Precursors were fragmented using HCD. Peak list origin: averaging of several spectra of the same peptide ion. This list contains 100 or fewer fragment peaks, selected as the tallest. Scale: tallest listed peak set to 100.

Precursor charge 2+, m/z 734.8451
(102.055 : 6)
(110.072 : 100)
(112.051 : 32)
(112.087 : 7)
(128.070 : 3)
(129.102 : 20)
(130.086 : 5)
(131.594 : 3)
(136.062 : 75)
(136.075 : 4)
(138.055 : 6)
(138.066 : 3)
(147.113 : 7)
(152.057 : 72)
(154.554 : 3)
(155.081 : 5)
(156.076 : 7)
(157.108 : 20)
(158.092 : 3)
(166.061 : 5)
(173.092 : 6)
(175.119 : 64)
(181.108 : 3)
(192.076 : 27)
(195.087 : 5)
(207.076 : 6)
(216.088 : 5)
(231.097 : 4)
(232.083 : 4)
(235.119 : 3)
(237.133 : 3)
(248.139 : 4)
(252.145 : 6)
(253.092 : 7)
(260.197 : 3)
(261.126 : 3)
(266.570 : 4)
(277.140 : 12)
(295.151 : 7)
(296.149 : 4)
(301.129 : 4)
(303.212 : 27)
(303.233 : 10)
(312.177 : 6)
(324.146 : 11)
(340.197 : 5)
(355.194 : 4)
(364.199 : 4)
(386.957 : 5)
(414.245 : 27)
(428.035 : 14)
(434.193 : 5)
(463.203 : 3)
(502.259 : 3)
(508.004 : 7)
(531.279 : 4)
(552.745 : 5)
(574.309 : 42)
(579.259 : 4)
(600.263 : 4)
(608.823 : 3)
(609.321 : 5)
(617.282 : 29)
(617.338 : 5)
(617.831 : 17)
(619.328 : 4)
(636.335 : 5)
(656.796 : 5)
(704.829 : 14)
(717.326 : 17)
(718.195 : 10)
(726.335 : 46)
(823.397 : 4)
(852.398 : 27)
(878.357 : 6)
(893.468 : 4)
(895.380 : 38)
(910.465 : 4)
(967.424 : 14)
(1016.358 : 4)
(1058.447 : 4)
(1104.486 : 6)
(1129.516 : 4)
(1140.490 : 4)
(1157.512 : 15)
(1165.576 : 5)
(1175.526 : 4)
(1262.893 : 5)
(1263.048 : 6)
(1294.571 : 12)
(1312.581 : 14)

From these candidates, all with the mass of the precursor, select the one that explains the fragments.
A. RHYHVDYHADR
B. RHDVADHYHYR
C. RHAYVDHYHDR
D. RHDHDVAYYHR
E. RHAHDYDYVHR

E, i.e. RHAHDYDYVHR. Matching b and y ions: 5 for A, 5 for B, 7 for C, 8 for D and 16 for E.

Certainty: 99%
Interpreted peaks: 110.07 -> Imm-H | 112.09 -> Imm-R-NH3 | 136.08 -> Imm-Y | 157.11 -> y1-H2O | 158.09 -> y1-NH3 | 175.12 -> y1 | 237.13 -> internal VH | 253.09 -> internal HD | 277.14 -> b2-NH3 | 295.15 -> y2-NH3 | 312.18 -> y2 | 502.26 -> b4 | 552.75 -> y8²⁺ | 574.31 -> y4 | 579.26 -> b9²⁺ | 600.26 -> b5-NH3 | 656.80 -> y10²⁺ | 726.34 -> prec-NH3²⁺ | 852.40 -> y6 | 878.36 -> b7-NH3 | 895.38 -> b7 | 967.42 -> y7 | 1058.45 -> b8 | 1104.49 -> y8 | 1129.52 -> a9 | 1140.49 -> b9-NH3 | 1157.51 -> b9 | 1175.53 -> y9 | 1294.57 -> b10 | 1312.58 -> y10